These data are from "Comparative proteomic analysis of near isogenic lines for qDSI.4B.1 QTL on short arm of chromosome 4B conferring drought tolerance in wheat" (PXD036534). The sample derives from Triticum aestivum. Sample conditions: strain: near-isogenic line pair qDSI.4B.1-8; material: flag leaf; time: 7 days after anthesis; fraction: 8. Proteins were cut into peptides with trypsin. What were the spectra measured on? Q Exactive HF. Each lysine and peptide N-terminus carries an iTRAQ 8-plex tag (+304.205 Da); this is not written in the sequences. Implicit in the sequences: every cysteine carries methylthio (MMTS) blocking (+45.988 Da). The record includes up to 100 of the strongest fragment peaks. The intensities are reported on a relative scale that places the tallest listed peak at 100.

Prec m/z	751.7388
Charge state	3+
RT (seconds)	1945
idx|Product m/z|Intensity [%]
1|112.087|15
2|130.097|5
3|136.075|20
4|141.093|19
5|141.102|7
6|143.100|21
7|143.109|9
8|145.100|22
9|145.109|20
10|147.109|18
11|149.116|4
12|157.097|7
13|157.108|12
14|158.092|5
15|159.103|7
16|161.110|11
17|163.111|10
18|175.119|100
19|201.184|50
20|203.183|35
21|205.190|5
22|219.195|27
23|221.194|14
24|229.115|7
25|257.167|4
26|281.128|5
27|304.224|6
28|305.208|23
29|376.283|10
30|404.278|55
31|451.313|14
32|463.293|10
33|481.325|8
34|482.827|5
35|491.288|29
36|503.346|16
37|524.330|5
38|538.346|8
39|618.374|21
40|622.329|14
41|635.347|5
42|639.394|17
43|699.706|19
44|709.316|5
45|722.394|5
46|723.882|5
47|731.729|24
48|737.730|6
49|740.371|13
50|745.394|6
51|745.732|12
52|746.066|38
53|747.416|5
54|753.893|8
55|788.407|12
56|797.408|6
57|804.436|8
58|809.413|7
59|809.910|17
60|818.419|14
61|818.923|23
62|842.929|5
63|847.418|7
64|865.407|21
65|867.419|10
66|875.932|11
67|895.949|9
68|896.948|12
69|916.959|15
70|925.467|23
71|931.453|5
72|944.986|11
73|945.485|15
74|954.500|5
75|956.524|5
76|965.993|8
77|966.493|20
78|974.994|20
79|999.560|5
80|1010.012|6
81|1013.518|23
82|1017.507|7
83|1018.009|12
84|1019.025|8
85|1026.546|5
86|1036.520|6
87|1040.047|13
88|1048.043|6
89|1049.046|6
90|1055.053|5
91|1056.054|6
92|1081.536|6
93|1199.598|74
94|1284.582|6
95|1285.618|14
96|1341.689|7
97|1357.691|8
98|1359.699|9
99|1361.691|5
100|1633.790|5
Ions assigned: {"y1": 175.119, "b1": 404.278, "precursor-NH3+++": 746.066, "y16++": 925.467, "y14++ isotope": 818.923, "b3": 618.374, "immonium Y": 136.075, "y14-NH3++": 809.910, "b2": 503.346, "immonium R-NH3": 112.087, "y16-NH3++": 916.959, "y14++": 818.419, "b16++": 1040.047, "precursor-H2O+++": 745.732, "b14-NH3++": 896.948, "y1-H2O": 157.108, "y15++": 875.932, "y15-NH3++": 867.419, "a1": 376.283, "b5": 804.436, "y13++": 753.893, "y14-H2O++": 809.413, "b7": 1081.536, "y4-NH3": 524.330, "b4": 747.416, "y1-NH3": 158.092, "y11-NH3++": 635.347}
Proposed peptide: VVDEGYNPSYGARPLRR, fairly high
Mods: only the fixed ones
Calculated mass: 2252.1969 Da
Precursor error: -1.0 ppm
Intensity explained: 35%
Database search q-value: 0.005